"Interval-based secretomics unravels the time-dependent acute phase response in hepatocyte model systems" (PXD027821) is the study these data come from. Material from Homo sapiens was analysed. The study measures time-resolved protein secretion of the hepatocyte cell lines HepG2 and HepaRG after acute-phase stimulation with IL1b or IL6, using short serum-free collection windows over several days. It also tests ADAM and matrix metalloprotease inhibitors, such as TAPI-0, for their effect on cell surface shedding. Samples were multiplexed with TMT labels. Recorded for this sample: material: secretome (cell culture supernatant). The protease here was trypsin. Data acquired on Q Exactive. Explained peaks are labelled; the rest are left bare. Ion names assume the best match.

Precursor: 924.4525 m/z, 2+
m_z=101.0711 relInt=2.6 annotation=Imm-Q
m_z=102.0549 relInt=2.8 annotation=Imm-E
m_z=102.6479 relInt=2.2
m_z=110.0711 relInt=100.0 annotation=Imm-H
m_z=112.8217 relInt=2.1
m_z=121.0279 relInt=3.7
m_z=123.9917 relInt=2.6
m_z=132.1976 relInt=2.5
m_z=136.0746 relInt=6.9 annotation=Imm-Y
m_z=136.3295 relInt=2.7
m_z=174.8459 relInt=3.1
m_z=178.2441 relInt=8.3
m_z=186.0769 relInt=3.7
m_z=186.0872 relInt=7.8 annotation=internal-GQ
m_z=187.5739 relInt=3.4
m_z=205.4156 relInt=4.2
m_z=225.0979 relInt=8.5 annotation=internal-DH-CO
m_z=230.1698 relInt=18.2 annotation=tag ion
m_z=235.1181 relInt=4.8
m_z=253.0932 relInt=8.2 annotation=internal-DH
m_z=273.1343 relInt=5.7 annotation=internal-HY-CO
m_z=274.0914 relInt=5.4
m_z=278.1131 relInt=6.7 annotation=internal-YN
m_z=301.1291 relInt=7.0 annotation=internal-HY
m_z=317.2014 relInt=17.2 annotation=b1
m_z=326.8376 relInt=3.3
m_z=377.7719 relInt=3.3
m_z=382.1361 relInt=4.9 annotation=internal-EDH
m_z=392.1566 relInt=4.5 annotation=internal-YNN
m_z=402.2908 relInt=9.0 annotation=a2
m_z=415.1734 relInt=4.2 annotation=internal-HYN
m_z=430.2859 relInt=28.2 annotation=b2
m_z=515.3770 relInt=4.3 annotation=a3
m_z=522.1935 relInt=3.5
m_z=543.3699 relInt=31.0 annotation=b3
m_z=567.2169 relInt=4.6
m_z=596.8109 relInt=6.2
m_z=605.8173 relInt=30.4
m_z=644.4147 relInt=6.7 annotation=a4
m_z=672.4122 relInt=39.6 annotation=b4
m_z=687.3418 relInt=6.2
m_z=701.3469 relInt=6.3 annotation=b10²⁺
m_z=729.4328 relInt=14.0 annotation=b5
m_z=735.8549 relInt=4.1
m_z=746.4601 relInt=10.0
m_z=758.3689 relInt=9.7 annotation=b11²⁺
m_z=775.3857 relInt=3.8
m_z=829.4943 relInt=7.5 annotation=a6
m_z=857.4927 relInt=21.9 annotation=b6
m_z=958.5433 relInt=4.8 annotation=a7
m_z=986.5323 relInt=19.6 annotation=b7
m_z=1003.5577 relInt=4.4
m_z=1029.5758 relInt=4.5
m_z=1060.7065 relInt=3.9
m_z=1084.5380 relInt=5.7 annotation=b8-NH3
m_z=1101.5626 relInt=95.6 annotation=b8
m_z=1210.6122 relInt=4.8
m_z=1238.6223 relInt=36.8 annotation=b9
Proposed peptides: {"[+229.1629]-SLLEGQEDHYNNLS": "99%"}
PTMs: a TMT 6/10/11-plex tag on the N-terminus
Formula: C76[13C]4H123N20[15N]O29
Calculated monoisotopic mass: 1846.8900 Da
Error: +0.2 ppm
Matched intensity: 79%
Bonds covered: 11 of 13
Species: Homo sapiens
Measured neutral mass: 1846.890 Da
Residues whose order the peaks leave open: N12-S14